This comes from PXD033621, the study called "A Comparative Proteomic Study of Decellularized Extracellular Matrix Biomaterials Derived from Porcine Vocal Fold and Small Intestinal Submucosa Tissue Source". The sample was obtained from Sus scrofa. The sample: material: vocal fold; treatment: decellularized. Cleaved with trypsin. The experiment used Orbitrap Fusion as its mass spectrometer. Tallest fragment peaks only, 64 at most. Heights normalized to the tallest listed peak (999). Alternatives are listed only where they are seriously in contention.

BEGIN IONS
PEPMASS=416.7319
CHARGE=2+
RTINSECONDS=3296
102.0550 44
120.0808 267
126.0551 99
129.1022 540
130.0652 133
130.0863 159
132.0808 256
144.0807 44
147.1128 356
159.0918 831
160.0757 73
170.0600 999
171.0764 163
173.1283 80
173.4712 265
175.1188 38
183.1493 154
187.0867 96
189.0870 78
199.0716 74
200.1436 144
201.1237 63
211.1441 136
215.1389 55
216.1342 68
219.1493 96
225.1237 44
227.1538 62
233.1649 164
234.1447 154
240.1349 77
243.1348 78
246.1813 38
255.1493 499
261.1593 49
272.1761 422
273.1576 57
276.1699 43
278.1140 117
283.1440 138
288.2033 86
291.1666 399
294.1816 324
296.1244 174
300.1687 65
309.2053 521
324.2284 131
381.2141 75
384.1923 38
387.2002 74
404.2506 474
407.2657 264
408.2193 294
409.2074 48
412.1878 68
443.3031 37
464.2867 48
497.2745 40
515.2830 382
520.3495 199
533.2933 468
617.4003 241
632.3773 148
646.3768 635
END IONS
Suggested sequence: WLELGSK
Probability: 0.99
Modifications: none
Theoretical neutral mass: 831.4491 Da
Precursor mass error: +0.2 ppm
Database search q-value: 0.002
Assignments:
ion	m/z
y1	147.1128
y2	234.1447
y3	291.1666
y4	404.2506
y5	533.2933
y6	646.3768
b2	300.1687
y1-H2O	129.1022
y1-NH3	130.0863
y2-H2O	216.1342
y3-H2O	273.1576
y5-H2O	515.2830
a2	272.1761
prec-NH3++	408.2193
immonium E	102.0550
immonium W	159.0918